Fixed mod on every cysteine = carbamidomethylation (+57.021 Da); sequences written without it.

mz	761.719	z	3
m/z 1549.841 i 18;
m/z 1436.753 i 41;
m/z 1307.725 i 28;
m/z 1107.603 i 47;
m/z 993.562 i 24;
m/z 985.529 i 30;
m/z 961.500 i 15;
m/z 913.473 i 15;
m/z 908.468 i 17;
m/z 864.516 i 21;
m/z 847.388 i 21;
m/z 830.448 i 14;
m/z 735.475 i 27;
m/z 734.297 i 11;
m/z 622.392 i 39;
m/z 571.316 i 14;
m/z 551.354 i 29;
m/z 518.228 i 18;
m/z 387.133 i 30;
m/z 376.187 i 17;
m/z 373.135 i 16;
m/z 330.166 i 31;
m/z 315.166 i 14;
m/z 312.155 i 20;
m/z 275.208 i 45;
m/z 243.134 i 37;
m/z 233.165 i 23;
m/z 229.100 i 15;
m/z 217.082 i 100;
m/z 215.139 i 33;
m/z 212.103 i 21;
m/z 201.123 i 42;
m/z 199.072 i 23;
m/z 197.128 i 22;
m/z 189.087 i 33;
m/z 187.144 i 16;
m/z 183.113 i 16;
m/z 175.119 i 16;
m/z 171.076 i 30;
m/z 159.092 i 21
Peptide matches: {"TDLEM[Oxidation]QIESLNEELAYLKK": "confident, 99%"}
Cleavages seen: 12 of 18
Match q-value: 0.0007
Measured neutral mass: 2282.135 Da
Fragment annotation:
  217.082 b2
  1107.603 y9
  275.208 y2
  201.123 internal SL
  1436.753 y12
  622.392 y5
  243.134 internal LE
  189.087 a2
  215.139 internal LE-CO
  330.166 b3
  551.354 y4
  1307.725 y11
  735.475 y6
  993.562 y8
  199.072 b2-H2O
  864.516 y7
  847.388 b7
  312.155 b3-H2O
  1549.841 y13
  518.228 internal LEM[Oxidation]Q
  373.135 internal NEE
  183.113 internal SL-H2O
  830.448 y14-H2O++
  315.166 internal SLN
  734.297 b6

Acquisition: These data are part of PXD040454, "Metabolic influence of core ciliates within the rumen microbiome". In terms of species, the sample is from Capra hircus. Conditions of this sample: material: rumen fluid. enzyme=trypsin. Instrument of acquisition: Q Exactive HF.